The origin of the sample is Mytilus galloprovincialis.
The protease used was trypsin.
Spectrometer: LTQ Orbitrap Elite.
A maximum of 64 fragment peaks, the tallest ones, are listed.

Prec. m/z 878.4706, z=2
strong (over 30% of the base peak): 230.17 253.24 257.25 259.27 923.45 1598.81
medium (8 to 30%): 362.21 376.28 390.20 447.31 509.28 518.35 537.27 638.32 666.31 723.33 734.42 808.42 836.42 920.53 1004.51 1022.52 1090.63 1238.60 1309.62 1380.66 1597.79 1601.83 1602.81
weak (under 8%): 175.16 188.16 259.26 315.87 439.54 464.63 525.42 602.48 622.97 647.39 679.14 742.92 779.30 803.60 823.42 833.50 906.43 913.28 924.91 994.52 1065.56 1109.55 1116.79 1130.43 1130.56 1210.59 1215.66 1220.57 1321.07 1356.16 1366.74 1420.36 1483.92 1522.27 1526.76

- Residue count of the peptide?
  The peptide is 12 residues long.

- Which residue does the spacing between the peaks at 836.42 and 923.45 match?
  The match is serine (S): gap 87.03, residue mass 87.03.

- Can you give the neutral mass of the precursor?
  Multiplying (m/z − 1.00728) by 2 gives a neutral mass of 1754.927 Da.

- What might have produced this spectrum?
  [+229.1629]-C[+57.0215]FEGLSVSEAAK[+229.1629]
Probability correct: 99%

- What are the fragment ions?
  230.17 → tag ion
362.21 → a1
376.28 → y1
390.20 → b1
447.31 → y2
509.28 → a2
518.35 → y3
537.27 → b2
638.32 → a3
647.39 → y4
666.31 → b3
723.33 → b4
734.42 → y5
808.42 → a5
833.50 → y6
836.42 → b5
920.53 → y7
923.45 → b6
994.52 → a7
1004.51 → b7-H2O
1022.52 → b7
1090.63 → y9
1109.55 → b8
1210.59 → a9
1220.57 → b9-H2O
1238.60 → b9
1309.62 → b10
1366.74 → y11
1380.66 → b11

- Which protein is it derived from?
  Radial spoke head protein 9 homolog (MGAL_10B012726, A0A8B6GLW0), residues 214 to 225.